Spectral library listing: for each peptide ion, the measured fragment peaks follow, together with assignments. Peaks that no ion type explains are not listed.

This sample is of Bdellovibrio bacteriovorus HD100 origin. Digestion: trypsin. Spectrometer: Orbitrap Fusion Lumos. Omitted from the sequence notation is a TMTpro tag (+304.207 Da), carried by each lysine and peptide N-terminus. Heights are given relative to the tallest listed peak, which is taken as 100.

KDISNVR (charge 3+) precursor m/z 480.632
-----
257.161 [9.5] y2-NH3
274.187 [10.3] y2
305.215 [11.6] cleaved tag
369.260 [7.4] b1++
371.203 [10.5] y3-NH3
388.229 [7.3] y3
426.774 [47.1] b2++
475.262 [13.3] y4
483.316 [20.9] b3++
517.825 [10.3] b4-H2O++
526.833 [19.5] b4++
574.848 [9.1] b5-H2O++
583.855 [52.3] b5++
588.346 [100.0] y5
703.372 [14.3] y6
-----
Confidence: 0.99

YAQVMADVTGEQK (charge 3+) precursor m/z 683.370
-----
159.076 [4.9] internal-TG
187.071 [4.0] internal-AD
201.123 [2.6] internal-VT
203.084 [3.1] internal-MA
281.678 [5.9] y2-NH3++
288.118 [4.3] internal-TGE
290.193 [3.4] y2++
305.214 [6.9] cleaved tag
316.150 [3.5] internal-DVT
318.111 [18.3] internal-MAD
387.188 [2.7] internal-ADVT
417.180 [5.7] internal-VMAD
433.748 [2.0] y5++
440.281 [2.7] a1
451.319 [53.8] y1
468.277 [18.4] b1
511.321 [1.4] a2
539.314 [20.8] b2
561.366 [4.2] y2-H2O
562.351 [14.5] y2-NH3
579.378 [28.9] y2
639.379 [4.9] a3
667.373 [96.1] b3
690.410 [3.6] y3-H2O
708.420 [9.7] y3
738.446 [6.6] a4
747.431 [2.5] y4-H2O
749.415 [4.2] b4-NH3
765.441 [40.9] y4
766.441 [100.0] b4
848.479 [3.3] y5-H2O
849.469 [2.5] y5-NH3
866.489 [27.2] y5
869.489 [1.9] a5
880.455 [1.3] b5-NH3
897.480 [17.5] b5
965.555 [2.2] y6
968.518 [7.5] b6
1080.585 [2.1] y7
1083.545 [34.5] b7
1151.626 [1.2] y8
1182.620 [2.3] b8
1183.618 [2.4] b8 13C
-----
Confidence: 0.99

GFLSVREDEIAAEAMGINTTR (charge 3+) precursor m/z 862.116
-----
403.162 [18.4] internal-AEAM
509.304 [21.8] b2
604.833 [100.0] b8++
622.390 [22.4] b3
661.355 [30.4] y6
669.348 [31.1] b9++
669.856 [37.1] b9++ 13C
761.417 [22.3] b11++
792.397 [25.5] y7
896.970 [75.9] b14++
990.996 [28.9] b16++
992.484 [29.7] y9
1063.508 [33.1] y10
1134.553 [33.7] y11
1376.664 [54.5] y13
-----
Confidence: 0.99

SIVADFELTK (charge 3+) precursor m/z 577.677
-----
120.080 [31.4] imm. F
215.138 [5.3] internal-LT
235.107 [6.2] internal-DF-CO
263.102 [4.1] internal-DF
276.687 [3.9] y2++
277.117 [7.7] internal-FE
286.139 [4.0] internal-VAD
305.214 [6.5] cleaved tag
392.245 [12.8] b1
451.319 [54.9] y1
477.331 [3.7] a2
505.329 [36.0] b2
534.356 [4.0] y2-H2O
552.366 [58.3] y2
604.398 [38.7] b3
647.440 [5.0] y3-H2O
665.452 [22.3] y3
675.435 [22.5] b4
776.483 [5.1] y4-H2O
790.460 [100.0] b5
794.487 [5.9] y4
937.530 [9.8] b6
1066.573 [15.2] b7
-----
Confidence: 0.99